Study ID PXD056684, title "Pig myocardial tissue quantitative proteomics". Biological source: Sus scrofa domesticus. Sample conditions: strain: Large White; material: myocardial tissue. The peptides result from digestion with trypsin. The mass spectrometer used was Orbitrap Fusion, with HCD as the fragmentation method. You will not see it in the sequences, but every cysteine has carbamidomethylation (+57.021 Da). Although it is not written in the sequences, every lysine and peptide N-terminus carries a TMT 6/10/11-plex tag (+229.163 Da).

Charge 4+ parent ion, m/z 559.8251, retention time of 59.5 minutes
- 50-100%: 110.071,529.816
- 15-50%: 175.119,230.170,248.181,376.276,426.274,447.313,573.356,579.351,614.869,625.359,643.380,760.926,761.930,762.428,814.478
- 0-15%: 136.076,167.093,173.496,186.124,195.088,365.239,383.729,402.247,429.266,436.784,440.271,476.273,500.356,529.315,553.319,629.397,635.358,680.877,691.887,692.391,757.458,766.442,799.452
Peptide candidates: {"GKVEADVAGHGQEVLIR": "99%"}
Chemical formula: C92[13C]8H168N26[15N]2O29
Monoisotopic mass: 2235.2741 Da
Cleavages seen: 10 of 16
Neutral mass: 2235.271 Da
Residues the ladder does not order: G1-E4, A5-D6, V14-I16
Fragment ions: 110.071 (imm. H) | 167.093 (internal GH-CO) | 175.119 (y1) | 195.088 (internal GH) | 230.170 (intact tag) | 436.784 (b4++) | 476.273 (y8++) | 500.356 (y4) | 529.816 (b6++) | 579.351 (b7++) | 614.869 (b8++) | 629.397 (y5) | 643.380 (b9++) | 757.458 (y6) | 814.478 (y7)